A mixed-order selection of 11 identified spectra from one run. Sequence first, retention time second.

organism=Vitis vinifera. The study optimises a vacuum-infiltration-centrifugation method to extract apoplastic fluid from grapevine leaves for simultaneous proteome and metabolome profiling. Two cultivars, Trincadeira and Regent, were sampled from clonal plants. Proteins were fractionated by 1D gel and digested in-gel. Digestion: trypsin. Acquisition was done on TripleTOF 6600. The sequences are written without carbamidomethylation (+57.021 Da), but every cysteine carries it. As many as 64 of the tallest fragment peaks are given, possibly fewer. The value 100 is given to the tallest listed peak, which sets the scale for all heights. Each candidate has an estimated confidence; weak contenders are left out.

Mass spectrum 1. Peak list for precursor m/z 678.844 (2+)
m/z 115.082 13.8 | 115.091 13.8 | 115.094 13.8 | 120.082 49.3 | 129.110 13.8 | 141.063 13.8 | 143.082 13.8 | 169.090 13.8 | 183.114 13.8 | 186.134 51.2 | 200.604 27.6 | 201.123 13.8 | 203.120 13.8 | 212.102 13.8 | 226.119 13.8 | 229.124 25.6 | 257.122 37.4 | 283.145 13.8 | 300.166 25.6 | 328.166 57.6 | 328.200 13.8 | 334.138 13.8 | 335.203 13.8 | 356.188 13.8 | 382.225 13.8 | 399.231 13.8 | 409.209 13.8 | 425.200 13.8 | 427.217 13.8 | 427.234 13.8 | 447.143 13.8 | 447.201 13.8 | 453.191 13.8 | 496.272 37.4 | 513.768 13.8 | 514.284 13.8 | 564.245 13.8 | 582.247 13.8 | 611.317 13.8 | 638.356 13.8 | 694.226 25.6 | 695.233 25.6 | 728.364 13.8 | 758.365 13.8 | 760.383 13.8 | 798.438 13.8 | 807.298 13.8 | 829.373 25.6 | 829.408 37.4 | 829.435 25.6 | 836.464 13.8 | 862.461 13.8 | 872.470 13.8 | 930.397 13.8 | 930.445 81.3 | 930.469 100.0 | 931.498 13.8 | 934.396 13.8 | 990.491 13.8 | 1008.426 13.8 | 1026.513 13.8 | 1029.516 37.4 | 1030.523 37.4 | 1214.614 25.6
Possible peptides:
1. AAGGAVTAFDFTTK	99%
Marked peaks:
- y(8), 930.445
- b(5), 328.166
- imm. F, 120.082
- b(4), 257.122
- y(4), 496.272
- y(7), 829.408
- y(9), 1029.516
- y(9) isotope, 1030.523
- a(5), 300.166
- y(12), 1214.614
- a(2), 115.091
- b(2), 143.082
- int AFD, 334.138
- a(6), 399.231
- b(6)-H2O, 409.209
- b(6), 427.234
- y(5), 611.317
- b(9)-H2O, 728.364
- y(6), 758.365
- b(11)-H2O, 990.491
Recorded at 40.2 min

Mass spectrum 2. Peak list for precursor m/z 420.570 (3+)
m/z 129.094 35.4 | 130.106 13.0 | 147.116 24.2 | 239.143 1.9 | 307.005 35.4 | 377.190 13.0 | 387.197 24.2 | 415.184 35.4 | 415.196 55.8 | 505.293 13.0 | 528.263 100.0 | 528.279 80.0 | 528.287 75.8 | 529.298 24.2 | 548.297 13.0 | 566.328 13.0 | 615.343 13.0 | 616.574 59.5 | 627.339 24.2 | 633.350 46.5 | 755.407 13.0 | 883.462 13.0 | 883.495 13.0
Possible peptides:
1. REELVQKTEK	99%
Marked peaks:
- b(4), 528.279
- b(3), 415.196
- y(5), 633.350
- y(1), 147.116
- a(3), 387.197
- b(5), 627.339
- y(3), 377.190
- y(4), 505.293
- b(9)-H2O^2+, 548.297
- y(5)-H2O, 615.343
- b(6), 755.407
- b(7), 883.495
Recorded at 12.6 min

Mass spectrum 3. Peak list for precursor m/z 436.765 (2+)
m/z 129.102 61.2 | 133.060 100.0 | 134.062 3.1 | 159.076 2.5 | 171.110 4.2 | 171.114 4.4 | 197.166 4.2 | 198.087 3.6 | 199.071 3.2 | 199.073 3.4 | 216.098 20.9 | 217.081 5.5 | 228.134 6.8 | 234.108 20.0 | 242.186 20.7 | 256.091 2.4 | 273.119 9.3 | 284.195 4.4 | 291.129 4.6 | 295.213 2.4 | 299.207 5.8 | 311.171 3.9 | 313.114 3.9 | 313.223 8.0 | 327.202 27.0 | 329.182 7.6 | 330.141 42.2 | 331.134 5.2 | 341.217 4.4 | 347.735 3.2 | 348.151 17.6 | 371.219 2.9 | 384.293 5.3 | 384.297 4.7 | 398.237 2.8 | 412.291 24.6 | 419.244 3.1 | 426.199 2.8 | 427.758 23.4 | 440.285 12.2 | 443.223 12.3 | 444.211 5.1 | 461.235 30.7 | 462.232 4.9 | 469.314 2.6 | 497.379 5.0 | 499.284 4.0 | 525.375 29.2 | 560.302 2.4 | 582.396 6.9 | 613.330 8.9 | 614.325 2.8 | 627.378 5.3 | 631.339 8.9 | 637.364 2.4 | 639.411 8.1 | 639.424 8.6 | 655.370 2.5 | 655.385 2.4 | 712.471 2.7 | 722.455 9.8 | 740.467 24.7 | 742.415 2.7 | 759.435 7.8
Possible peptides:
1. LKAVLGGTN	99%
Marked peaks:
- y(1), 133.060
- y(4)-H2O, 330.141
- y(5), 461.235
- b(5), 525.375
- int VLGG, 327.202
- b(8), 740.467
- b(4), 412.291
- p-H2O^2+, 427.758
- y(2)-H2O, 216.098
- b(2), 242.186
- y(2), 234.108
- y(4), 348.151
- y(5)-H2O, 443.223
- b(8)-H2O, 722.455
- y(3)-H2O, 273.119
- y(7), 631.339
- y(7)-H2O, 613.330
- b(7), 639.424
- b(3), 313.223
- y(8), 759.435
- int LGGT, 329.182
- b(6), 582.396
- int LGG, 228.134
- int KAV, 299.207
- y(2)-NH3, 217.081
- y(5)-NH3, 444.211
- a(5), 497.379
- y(5) isotope, 462.232
- a(4), 384.297
- y(3), 291.129
- int AVLG, 341.217
- int AV, 171.114
- int AVL, 284.195
- y(1) isotope, 134.062
- y(8)-H2O^2+, 371.219
- y(7)-H2O isotope, 614.325
- y(8)-NH3, 742.415
- a(8), 712.471
- int GT, 159.076
- b(3)-H2O, 295.213
- y(6), 560.302
Recorded at 22.0 min

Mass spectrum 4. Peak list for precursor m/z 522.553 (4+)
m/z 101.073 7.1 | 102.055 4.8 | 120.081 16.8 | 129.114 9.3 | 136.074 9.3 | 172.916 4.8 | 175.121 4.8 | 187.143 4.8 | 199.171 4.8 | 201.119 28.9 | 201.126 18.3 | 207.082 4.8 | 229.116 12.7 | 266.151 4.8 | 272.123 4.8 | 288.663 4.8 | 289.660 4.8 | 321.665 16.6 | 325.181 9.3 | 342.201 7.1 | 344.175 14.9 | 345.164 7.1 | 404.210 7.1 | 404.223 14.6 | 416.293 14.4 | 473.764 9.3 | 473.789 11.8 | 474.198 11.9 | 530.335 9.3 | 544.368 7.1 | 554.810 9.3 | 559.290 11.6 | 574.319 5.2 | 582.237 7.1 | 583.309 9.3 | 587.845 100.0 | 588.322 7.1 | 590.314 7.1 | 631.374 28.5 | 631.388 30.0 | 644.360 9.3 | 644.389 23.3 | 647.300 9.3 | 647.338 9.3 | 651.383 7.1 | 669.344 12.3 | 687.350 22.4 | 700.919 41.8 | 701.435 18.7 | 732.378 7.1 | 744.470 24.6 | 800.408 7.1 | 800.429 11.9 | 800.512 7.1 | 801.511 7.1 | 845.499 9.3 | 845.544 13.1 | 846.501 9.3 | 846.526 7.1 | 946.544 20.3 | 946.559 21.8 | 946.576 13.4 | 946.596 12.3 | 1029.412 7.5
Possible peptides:
1. M(ox)SKPVQLLDITTLSQLRK	99%
Marked peaks:
- y(10)^2+, 587.845
- y(12)^2+, 700.919
- y(5), 631.388
- y(6), 744.470
- y(11)^2+, 644.389
- b(6), 687.350
- int LS, 201.126
- b(6)^2+, 344.175
- y(3), 416.293
- y(8), 946.576
- int LD, 229.116
- b(6)-H2O, 669.344
- b(7), 800.429
- y(8)^2+, 473.789
- b(5), 559.290
- imm. R, 129.114
- y(9)^2+, 530.335
- y(7), 845.499
- y(7) isotope, 846.501
- imm. Q, 101.073
- int LLD, 342.201
- b(3)-H2O, 345.164
- y(4), 544.368
- a(2), 207.082
Recorded at 44.4 min

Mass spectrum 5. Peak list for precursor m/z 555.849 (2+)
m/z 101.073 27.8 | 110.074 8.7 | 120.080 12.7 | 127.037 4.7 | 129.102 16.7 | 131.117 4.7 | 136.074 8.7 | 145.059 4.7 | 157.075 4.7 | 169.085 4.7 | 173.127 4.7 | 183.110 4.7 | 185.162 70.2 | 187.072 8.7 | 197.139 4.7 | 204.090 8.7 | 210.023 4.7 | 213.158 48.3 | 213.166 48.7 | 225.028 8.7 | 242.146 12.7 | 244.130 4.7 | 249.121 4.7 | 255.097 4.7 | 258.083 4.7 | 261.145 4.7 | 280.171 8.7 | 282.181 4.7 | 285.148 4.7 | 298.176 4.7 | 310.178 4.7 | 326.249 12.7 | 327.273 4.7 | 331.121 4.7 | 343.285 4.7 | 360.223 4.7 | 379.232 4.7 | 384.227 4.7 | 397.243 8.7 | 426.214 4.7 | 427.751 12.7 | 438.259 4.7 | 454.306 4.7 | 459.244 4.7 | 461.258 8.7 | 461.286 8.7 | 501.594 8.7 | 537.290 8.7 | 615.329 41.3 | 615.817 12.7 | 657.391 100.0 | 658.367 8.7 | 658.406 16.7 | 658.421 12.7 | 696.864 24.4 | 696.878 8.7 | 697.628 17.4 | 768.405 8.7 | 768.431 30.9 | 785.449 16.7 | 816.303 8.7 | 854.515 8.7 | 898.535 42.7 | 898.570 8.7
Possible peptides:
1. VLLQPVTVNK	99%
Marked peaks:
- y(6), 657.391
- a(2), 185.162
- b(2), 213.158
- y(8), 898.535
- y(7)-NH3, 768.431
- imm. Q, 101.073
- y(1)-H2O, 129.102
- y(7), 785.449
- int LQ, 242.146
- b(3), 326.249
- int PVTV, 397.243
- y(4), 461.286
- y(2)-NH3, 244.130
- y(2), 261.145
- int PVT, 298.176
- y(3), 360.223
- y(7)-H2O^2+, 384.227
- b(4), 454.306
Recorded at 31.3 min

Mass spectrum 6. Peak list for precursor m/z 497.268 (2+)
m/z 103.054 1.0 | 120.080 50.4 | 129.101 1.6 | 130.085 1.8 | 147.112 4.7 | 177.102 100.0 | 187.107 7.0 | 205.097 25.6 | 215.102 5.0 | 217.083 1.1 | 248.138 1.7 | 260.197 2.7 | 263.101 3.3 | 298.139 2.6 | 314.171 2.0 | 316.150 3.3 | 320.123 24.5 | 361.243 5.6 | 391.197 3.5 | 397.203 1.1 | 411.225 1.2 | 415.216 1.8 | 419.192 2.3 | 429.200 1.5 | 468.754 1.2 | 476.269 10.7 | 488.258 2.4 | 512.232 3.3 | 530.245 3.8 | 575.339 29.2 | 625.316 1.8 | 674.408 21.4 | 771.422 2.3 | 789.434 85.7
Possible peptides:
1. GFDVVDTIK	99%
Marked peaks:
- a(2), 177.102
- y(7), 789.434
- imm. F, 120.080
- y(5), 575.339
- b(2), 205.097
- b(3), 320.123
- y(6), 674.408
- y(4), 476.269
- int DV-CO, 187.107
- y(3), 361.243
- int DV, 215.102
- y(1), 147.112
- a(4), 391.197
- int VDT, 316.150
- int FD, 263.101
- y(2), 260.197
- int VDT-H2O, 298.139
- p-H2O^2+, 488.258
- b(4), 419.192
- y(7)-H2O, 771.422
- int DVV, 314.171
- int VVDT, 415.216
- y(1)-NH3, 130.085
- y(1)-H2O, 129.101
- int DVVD, 429.200
- y(8)^2+, 468.754
- int DT, 217.083
Recorded at 38.9 min

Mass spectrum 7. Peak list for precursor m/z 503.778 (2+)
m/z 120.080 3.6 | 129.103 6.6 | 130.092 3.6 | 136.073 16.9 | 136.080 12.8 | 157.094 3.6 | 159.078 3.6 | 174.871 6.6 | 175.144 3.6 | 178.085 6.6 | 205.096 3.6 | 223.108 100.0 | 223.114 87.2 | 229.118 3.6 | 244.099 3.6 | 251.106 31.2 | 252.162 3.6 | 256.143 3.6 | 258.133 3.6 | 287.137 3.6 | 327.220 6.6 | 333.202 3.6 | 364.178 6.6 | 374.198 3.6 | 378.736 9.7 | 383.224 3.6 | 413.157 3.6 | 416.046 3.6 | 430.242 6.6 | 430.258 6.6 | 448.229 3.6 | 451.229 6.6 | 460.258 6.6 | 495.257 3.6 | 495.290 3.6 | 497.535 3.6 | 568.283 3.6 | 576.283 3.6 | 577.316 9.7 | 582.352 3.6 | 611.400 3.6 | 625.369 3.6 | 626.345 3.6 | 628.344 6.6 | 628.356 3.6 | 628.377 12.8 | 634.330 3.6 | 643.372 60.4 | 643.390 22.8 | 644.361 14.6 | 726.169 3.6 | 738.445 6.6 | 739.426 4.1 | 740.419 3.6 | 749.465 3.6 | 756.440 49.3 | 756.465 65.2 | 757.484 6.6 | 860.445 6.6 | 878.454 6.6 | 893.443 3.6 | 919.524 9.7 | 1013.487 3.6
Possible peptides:
1. SYLGRPWK	99%
Marked peaks:
- a(2), 223.108
- y(5), 643.372
- y(6), 756.440
- b(2), 251.106
- imm. Y, 136.073
- y(6)^2+, 378.736
- b(5), 577.316
- y(7), 919.524
- y(1)-H2O, 129.103
- int LGR, 327.220
- b(3), 364.178
- y(3), 430.242
- y(7)^2+, 460.258
- b(7), 860.445
- y(6)-NH3, 739.426
- y(1)-NH3, 130.092
- y(2), 333.202
- p-NH3^2+, 495.257
- y(5)-NH3, 626.345
- y(6)-NH3 isotope, 740.419
Recorded at 25.1 min

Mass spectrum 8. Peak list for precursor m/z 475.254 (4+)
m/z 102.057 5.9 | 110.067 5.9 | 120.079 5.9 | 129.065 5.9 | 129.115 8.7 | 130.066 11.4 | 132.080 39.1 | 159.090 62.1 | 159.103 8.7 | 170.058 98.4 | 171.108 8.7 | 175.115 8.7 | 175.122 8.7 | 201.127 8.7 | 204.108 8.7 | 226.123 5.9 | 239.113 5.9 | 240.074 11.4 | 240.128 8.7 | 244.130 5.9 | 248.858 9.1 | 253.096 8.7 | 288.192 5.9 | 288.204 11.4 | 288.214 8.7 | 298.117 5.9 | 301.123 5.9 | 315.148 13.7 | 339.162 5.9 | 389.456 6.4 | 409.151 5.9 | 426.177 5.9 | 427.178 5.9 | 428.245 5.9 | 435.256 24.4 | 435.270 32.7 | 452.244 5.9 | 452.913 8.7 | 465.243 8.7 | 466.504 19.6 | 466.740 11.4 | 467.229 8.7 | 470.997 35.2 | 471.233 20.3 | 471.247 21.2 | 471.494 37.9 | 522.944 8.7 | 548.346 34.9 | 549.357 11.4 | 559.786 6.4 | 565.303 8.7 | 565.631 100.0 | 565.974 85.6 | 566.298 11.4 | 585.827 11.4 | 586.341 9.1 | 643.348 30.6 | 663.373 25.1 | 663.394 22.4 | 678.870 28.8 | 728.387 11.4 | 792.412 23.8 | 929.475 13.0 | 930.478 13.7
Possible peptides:
1. WQQVADKLHEDLFIR	99%
Marked peaks:
- imm. W, 159.090
- p-NH3^4+ 2nd isotope, 471.494
- p-NH3^4+, 470.997
- y(4), 548.346
- y(3), 435.270
- y(10)^2+, 643.348
- y(11)^2+, 678.870
- y(5), 663.373
- y(6), 792.412
- p-NH3^4+ isotope, 471.247
- b(2), 315.148
- y(7) isotope, 930.478
- y(7), 929.475
- y(2), 288.204
- y(4) isotope, 549.357
- y(9)^2+, 585.827
- y(12)^2+, 728.387
- imm. R, 129.115
- y(1), 175.122
- y(11)^3+, 452.913
- y(7)^2+, 465.243
- imm. E, 102.057
- imm. F, 120.079
- b(2)-NH3, 298.117
- b(3)-NH3, 426.177
- int ADKL, 428.245
Recorded at 41.4 min

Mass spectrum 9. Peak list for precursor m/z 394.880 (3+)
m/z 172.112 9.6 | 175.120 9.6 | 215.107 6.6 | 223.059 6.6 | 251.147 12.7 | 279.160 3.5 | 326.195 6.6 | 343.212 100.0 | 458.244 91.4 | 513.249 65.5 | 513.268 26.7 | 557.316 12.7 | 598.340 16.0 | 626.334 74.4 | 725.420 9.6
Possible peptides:
1. HLFDLVDPAR	99%
Marked peaks:
- y(3), 343.212
- y(4), 458.244
- b(5), 626.334
- b(4), 513.249
- a(5), 598.340
- b(2), 251.147
- y(5), 557.316
- y(3)^2+, 172.112
- y(1), 175.120
- b(6), 725.420
- int VD, 215.107
- y(3)-NH3, 326.195
- y(5)^2+, 279.160
Recorded at 41.0 min

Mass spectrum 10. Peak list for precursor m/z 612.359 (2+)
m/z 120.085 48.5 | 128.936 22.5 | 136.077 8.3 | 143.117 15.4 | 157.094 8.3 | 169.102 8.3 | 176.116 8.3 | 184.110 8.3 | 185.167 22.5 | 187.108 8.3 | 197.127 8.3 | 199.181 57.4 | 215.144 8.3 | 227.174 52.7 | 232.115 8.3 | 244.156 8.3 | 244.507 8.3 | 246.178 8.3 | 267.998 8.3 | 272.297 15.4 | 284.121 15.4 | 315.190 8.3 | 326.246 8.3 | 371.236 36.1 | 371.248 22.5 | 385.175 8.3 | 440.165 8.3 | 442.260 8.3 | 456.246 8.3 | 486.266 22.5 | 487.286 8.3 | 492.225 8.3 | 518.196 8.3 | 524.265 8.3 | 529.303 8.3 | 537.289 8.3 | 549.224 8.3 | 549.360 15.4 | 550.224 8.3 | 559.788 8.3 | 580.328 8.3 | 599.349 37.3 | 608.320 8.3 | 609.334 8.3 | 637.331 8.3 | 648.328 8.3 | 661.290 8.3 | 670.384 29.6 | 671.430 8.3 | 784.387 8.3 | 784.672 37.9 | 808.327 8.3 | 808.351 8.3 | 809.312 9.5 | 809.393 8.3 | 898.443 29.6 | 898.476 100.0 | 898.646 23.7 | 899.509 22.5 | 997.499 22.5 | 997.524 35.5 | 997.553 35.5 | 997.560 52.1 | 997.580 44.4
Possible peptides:
1. LLVNNAIDVPR	99%
Marked peaks:
- y(8), 898.476
- a(2), 199.181
- b(2), 227.174
- y(5), 599.349
- y(3), 371.236
- y(9), 997.553
- y(6), 670.384
- y(4), 486.266
- b(3), 326.246
- b(5)-NH3, 537.289
- b(6)-NH3, 608.320
Recorded at 38.0 min

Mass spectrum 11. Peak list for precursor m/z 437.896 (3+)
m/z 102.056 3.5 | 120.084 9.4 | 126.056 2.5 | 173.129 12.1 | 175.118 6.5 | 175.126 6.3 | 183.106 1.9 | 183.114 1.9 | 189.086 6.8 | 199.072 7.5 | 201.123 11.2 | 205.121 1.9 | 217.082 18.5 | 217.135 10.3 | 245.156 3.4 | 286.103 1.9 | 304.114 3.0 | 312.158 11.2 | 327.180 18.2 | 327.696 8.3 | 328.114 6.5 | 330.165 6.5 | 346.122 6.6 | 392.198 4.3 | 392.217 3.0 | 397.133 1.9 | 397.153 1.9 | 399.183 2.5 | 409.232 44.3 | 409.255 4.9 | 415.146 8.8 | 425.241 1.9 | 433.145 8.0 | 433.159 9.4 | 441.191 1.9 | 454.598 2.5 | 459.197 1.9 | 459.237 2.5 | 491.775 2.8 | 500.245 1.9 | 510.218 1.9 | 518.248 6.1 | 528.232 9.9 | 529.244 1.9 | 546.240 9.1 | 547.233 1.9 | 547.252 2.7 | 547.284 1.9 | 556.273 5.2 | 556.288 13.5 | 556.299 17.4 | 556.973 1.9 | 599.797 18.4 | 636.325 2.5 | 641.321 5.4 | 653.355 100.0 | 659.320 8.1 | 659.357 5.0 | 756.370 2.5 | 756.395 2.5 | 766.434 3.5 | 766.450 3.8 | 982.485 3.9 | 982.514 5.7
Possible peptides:
1. ISESEIPFPHR	95%
2. ISESELPFPHR	5%
I/L variants: identical fragment masses.
Marked peaks for the leading candidate:
- y(5), 653.355
- y(3), 409.232
- int SE, 217.082
- y(10)^2+, 599.797
- y(5)^2+, 327.180
- y(4), 556.299
- a(2), 173.129
- b(3)-H2O, 312.158
- b(2), 201.123
- b(5)-H2O, 528.232
- int SESE, 433.159
- b(5), 546.240
- b(6), 659.320
- int SE-H2O, 199.072
- int SE-CO, 189.086
- int ESE, 346.122
- b(3), 330.165
- int ESE-H2O, 328.114
- y(1), 175.118
- a(5), 518.248
- y(8), 982.514
- b(6)-H2O, 641.321
- y(9)^2+, 556.273
- y(3)-NH3, 392.198
- b(9)-H2O, 982.485
- y(6), 766.434
- imm. E, 102.056
- int SES, 304.114
- b(5) isotope, 547.252
- b(4)-H2O, 399.183
- y(5)-NH3, 636.325
- b(7), 756.370
- b(2)-H2O, 183.114
- y(3)^2+, 205.121
- int SES-H2O, 286.103
- b(5)-H2O isotope, 529.244
- y(9)-H2O^2+, 547.284
Recorded at 33.8 min